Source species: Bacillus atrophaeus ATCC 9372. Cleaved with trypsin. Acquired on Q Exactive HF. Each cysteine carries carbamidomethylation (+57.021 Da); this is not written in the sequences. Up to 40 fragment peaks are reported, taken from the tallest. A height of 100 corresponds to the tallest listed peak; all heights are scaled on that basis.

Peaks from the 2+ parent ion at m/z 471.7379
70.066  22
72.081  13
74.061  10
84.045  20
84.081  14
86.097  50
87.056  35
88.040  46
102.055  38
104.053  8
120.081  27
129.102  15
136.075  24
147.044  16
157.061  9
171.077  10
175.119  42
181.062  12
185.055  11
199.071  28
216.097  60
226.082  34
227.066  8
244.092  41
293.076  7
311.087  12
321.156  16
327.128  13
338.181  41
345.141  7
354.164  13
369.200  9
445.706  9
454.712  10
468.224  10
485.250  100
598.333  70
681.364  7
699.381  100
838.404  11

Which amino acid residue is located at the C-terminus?
The residue is arginine (R).

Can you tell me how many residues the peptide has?
It has 7 residues.

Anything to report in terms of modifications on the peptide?
None to report.

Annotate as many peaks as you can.
y1: 175.119
y2: 338.181
y3: 485.250
y4: 598.333
y5: 699.381
b2: 244.092
b3: 345.141
y2-NH3: 321.156
y3-NH3: 468.224
y5-H2O: 681.364
b2-H2O: 226.082
b2-NH3: 227.066
b3-H2O: 327.128
a1: 87.056
a2: 216.097
imm(T): 74.061
imm(E-H2O): 84.045
imm(L/I): 86.097
imm(E): 102.055
imm(F): 120.081
imm(Y): 136.075

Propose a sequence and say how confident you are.
NETLFYR
Estimated probability: 99%
Runners-up: nothing close

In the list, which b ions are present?
b2 and b3.